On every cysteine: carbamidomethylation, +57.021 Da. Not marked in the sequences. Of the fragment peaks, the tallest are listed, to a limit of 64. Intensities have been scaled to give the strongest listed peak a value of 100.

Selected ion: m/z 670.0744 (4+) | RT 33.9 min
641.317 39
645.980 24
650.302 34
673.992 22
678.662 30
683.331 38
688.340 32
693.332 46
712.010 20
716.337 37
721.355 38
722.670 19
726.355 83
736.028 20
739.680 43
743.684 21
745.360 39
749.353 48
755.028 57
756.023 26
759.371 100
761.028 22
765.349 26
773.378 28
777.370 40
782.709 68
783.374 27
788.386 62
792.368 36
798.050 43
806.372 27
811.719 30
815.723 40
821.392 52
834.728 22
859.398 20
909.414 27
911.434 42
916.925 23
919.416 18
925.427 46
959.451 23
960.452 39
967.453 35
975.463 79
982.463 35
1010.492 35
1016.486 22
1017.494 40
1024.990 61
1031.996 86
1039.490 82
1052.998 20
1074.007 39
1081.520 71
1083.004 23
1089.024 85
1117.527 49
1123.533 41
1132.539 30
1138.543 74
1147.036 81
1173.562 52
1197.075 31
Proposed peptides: no confident match
Observed mass: 2676.268 Da

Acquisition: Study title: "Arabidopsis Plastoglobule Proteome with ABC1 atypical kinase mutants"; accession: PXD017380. The analysed material came from Arabidopsis thaliana. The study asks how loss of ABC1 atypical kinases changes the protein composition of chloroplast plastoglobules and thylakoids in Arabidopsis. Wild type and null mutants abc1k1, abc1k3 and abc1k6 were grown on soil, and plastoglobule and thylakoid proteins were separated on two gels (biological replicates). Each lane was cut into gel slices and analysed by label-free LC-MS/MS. Recorded for this sample: strain: Col-0; time: 2.5 weeks growth; medium: soil, 16 hour photoperiod. Enzymatic digestion was performed using trypsin. Instrument for these spectra: Q Exactive.